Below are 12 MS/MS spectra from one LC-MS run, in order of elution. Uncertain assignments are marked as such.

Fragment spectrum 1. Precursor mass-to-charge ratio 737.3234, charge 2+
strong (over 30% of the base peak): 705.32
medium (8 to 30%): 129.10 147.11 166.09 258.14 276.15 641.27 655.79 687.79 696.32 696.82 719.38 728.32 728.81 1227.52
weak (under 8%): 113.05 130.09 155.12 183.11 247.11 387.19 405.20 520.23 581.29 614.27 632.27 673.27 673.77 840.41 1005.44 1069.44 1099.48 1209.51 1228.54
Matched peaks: 705.32 precursor-CH4SO++, 687.79 y11++, 147.11 y1, 1227.52 y10, 129.10 y1-H2O, 728.81 precursor-NH3++, 728.32 precursor-H2O++, 276.15 y2, 258.14 y2-H2O, 655.79 y11-CH4SO++, 387.19 y3-H2O, 405.20 y3, 247.11 b2, 130.09 y1-NH3, 520.23 y4, 1069.44 b9, 1209.51 y10-H2O, 614.27 y10++, 183.11 b2-CH4SO
Peptide matches:
  VM(+15.99)EEEGLKDEEK + a sodium ion in place of a proton (+21.982 Da) (site open) (confidence 0.90)
Observed mass: 1472.632 Da

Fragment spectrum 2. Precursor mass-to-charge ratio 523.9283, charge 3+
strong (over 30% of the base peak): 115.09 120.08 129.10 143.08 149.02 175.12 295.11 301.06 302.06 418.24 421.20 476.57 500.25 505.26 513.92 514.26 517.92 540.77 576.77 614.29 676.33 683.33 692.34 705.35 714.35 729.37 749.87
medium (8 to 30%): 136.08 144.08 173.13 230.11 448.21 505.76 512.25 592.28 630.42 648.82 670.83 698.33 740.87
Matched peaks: 517.92 precursor-H2O+++, 714.35 y14++, 418.24 y4, 115.09 a2, 175.12 y1, 576.77 b12++, 500.25 y15+++, 143.08 b2, 614.29 y12++, 705.35 y14-H2O++, 476.57 y14+++, 749.87 y15++, 120.08 imm(F), 230.11 b3, 670.83 y13++, 448.21 y8++, 698.33 b15++, 512.25 y10++, 740.87 y15-H2O++
Peptide matches:
  AASIFGGAKPVDTAAR with a calcium ion in place of two protons (+37.947 Da); the site is not settled (confidence 0.90)
Observed mass: 1568.763 Da

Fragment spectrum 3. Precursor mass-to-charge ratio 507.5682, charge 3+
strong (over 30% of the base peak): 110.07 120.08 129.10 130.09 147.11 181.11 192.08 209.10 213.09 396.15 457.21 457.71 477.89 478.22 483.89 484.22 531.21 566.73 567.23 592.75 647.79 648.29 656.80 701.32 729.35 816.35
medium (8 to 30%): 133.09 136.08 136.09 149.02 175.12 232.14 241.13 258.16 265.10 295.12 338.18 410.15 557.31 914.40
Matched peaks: 209.10 b2, 110.07 imm(H), 656.80 y11++, 531.21 b9++, 129.10 y1-H2O, 130.09 y1-NH3, 147.11 y1, 484.22 y12+++ iso1, 648.29 y11-H2O++ iso1, 181.11 a2, 647.79 y11-H2O++, 567.23 b10++ iso1, 483.89 y12+++, 566.73 b10++, 410.15 b7++
Peptide matches:
  AHLSENELEALEK plus a calcium ion in place of two protons (+37.947 Da), site not determined (confidence 0.40)
Observed mass: 1519.683 Da

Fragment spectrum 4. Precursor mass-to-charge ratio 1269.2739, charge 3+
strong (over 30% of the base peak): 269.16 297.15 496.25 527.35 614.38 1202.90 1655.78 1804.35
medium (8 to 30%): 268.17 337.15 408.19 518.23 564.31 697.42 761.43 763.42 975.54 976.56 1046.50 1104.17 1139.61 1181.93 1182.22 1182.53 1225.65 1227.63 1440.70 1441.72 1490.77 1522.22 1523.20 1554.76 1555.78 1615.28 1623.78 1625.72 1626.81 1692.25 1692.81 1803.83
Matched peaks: 297.15 b3, 1655.78 y32++, 496.25 b6, 527.35 y5, 1202.90 y36+++, 614.38 y6, 269.16 a3, 1804.35 y36++ iso1, 761.43 y7, 408.19 b5-NH3, 1623.78 y32-CH4SO++, 1225.65 y11, 268.17 int(PGI), 337.15 b4-NH3, 763.42 b9, 697.42 y7-CH4SO, 975.54 y9, 1522.22 y29++, 1554.76 y14, 1803.83 y36++
Peptide matches:
  AQPGAAPGIYQQSAEASSSQGTAANSQSYTIM(+15.99)SPAVLK, carrying a sodium ion in place of a proton (+21.982 Da) at an undetermined site (confidence 0.40)
Observed mass: 3804.800 Da

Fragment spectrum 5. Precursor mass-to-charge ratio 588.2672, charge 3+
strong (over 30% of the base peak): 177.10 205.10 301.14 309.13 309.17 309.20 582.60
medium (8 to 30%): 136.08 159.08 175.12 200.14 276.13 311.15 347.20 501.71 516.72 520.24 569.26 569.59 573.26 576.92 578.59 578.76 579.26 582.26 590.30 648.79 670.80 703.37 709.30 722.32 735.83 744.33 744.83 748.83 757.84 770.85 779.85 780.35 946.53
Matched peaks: 177.10 a2, 205.10 b2, 582.60 precursor-NH3+++, 780.35 y13++ iso1, 779.85 y13++, 582.26 precursor-H2O+++, 520.24 y13+++, 276.13 b3, 347.20 y3, 744.83 b13++ iso1, 175.12 y1, 703.37 y6, 744.33 b13++, 569.59 y14+++ iso1, 590.30 y5, 569.26 y14+++, 573.26 y5-NH3, 735.83 y12-NH3++, 770.85 y13-H2O++, 670.80 y11++
Peptide matches:
  GFAFVEFSHLQDATR + a calcium ion in place of two protons (+37.947 Da) (site open) (confidence 0.90)
Observed mass: 1761.780 Da

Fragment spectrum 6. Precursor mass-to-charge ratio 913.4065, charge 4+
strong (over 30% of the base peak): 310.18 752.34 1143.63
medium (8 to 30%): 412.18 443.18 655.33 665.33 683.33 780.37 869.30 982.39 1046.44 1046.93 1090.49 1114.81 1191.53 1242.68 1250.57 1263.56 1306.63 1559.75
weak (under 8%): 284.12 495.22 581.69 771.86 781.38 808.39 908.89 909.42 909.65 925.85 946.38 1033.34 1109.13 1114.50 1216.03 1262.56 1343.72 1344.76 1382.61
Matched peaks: 310.18 y2, 752.34 y6, 1046.93 b18++ iso1, 780.37 y14++, 1090.49 y9, 443.18 int(PETD), 1046.44 b18++, 1559.75 y14, 1191.53 y10, 1114.50 b30+++, 908.89 precursor-H2O++++, 781.38 y21+++, 1262.56 y11, 771.86 y14-NH3++, 1033.34 b9
Peptide matches:
  SIDDTSNFDEFPESDILKPTVATSNHPETDYK and a potassium ion in place of a proton (+37.956 Da), position not fixed by the fragments (confidence 0.40)
Observed mass: 3649.597 Da

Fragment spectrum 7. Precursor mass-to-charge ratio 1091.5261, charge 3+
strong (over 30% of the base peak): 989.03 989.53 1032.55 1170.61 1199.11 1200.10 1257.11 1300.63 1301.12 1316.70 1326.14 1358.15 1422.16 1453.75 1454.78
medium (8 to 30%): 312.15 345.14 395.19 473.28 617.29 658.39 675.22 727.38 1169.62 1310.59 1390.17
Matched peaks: 989.53 y17++ iso1, 1316.70 y11, 1453.75 y12, 1032.55 y18++, 989.03 y17++, 1170.61 y20++, 1199.11 y21++, 1169.62 y10, 727.38 y12++, 312.15 b3-H2O, 473.28 y4, 345.14 int(TGAD)
Peptide matches:
  EVTTGADSNGEM(+15.99)SPAELLHFQQQQALQVAR at M+1 (confidence 0.85)
  EVTTGADSN(+0.98)GEM(+15.99)SPAELLHFQQQQALQVAR (confidence 0.05)
Molecular formula: C137H219N41O50S | Calculated mass: 3270.5575 Da | Observed mass: 3271.556 Da (M+1 peak)

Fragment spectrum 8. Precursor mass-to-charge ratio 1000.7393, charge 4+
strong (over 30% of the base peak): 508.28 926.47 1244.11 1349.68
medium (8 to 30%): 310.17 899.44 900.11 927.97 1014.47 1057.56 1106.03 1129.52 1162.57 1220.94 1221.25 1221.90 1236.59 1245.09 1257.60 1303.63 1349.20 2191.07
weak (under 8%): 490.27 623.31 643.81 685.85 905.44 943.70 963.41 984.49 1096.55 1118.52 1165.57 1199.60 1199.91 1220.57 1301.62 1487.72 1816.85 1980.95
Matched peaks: 508.28 y4, 1244.11 y20++, 926.47 y15++, 1162.57 y19++, 1106.03 y18++, 1014.47 y8, 1257.60 y10, 310.17 y2, 899.44 y7, 1129.52 y9, 1303.63 b12, 623.31 y5, 685.85 y11++, 1220.57 y31+++, 643.81 b12-NH3++, 490.27 y4-H2O
Peptide matches:
  VLQN(+0.98)GGDKLETM(+15.99)PLYLEDDIRPDIKDDIYDPTYK (confidence 0.40)
Observed mass: 3998.928 Da

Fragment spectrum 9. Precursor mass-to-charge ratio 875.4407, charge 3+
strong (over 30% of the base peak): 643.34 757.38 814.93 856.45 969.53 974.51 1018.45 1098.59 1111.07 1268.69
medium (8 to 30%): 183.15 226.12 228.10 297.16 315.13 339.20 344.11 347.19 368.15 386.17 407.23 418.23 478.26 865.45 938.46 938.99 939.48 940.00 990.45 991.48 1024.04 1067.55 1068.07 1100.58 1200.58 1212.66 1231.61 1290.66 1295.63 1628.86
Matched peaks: 643.34 y6, 757.38 y7, 856.45 y8, 974.51 y18++, 814.93 y15++, 969.53 y9, 1111.07 y21++, 1628.86 y15, 1067.55 y20++, 339.20 int(PLQ), 418.23 y4, 347.19 y3, 315.13 b4-H2O, 1024.04 y19++, 297.16 int(PQA), 938.99 y17++, 386.17 b5-H2O, 865.45 y16++, 226.12 int(PQ), 1290.66 y12
Peptide matches:
  SSGTASSVAFTPLQGLEIVNPQAAEK with a sodium ion in place of a proton (+21.982 Da) (unlocalised) (confidence 0.90)
Observed mass: 2623.300 Da

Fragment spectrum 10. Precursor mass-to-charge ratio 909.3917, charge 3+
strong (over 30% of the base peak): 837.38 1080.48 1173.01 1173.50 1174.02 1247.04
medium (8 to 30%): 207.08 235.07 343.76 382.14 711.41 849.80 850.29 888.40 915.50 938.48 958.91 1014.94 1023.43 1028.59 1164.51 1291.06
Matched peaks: 1173.01 y21++, 235.07 b2, 915.50 y9, 1028.59 y10, 958.91 y17++, 1164.51 y21-NH3++, 1023.43 y18++, 207.08 a2, 382.14 b3, 711.41 y7
Peptide matches:
  M(+15.99)SFGEIEEDAYQEDLGFSLGHLGK + a calcium ion in place of two protons (+37.947 Da) (site open) (confidence 0.40)
Observed mass: 2725.153 Da

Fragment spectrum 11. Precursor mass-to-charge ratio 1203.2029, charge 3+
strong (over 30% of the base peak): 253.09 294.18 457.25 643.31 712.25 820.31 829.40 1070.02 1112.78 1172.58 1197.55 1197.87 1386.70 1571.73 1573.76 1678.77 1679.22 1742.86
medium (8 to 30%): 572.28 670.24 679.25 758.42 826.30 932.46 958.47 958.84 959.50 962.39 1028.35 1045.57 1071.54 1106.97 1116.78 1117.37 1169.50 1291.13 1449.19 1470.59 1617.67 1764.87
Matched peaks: no assignments
Peptide matches: unknown
Observed mass: 3606.587 Da

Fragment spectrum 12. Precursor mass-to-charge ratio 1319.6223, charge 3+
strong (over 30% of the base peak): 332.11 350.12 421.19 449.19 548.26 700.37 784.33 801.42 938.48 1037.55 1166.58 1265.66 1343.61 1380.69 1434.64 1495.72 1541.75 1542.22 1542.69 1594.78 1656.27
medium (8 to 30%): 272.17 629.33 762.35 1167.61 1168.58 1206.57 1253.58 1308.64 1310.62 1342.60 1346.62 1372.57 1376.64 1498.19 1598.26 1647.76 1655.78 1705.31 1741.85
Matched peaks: 449.19 b4, 938.48 y8, 332.11 b3-H2O, 1380.69 y12, 548.26 b5, 1656.27 y28++ iso1, 1265.66 y11, 801.42 y7, 350.12 b3, 1037.55 y9, 421.19 a4, 1166.58 y10, 1495.72 y13, 1594.78 y14, 700.37 y6, 1655.78 y28++, 1342.60 b12, 1705.31 y29++, 762.35 b7, 1376.64 y23++, 1741.85 y15, 1598.26 y27++, 272.17 y2, 629.33 y5, 1498.19 y25++, 1346.62 b23++
Peptide matches:
  VTC(+45.99)VVVDISKDDPEVQFSWFVDDVEVHTAQTQPR plus a sodium ion in place of a proton (+21.982 Da), site not determined (confidence 0.90)
Observed mass: 3955.845 Da

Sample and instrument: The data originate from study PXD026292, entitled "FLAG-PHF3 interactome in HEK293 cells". Origin (species): Homo sapiens. The study identifies PHF3 as a reader of the phosphorylated RNA polymerase II C-terminal domain and a regulator of transcription and mRNA stability. This dataset maps the PHF3 interactome: FLAG-tagged PHF3 was transiently expressed in HEK293T cells and immunoprecipitated with anti-FLAG beads, with empty-vector immunoprecipitations as controls, across several independent experiments. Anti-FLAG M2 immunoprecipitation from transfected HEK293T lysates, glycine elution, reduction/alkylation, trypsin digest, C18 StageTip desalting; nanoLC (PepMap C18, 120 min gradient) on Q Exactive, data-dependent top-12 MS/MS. Conditions of this sample: strain: HEK293T; material: cells (anti-FLAG immunoprecipitate); treatment: empty vector control; time: 48 h after transfection; extract: glycine eluate, trypsin digest. Proteins were subjected to digestion with trypsin. Instrument: Q Exactive (fragmentation by HCD).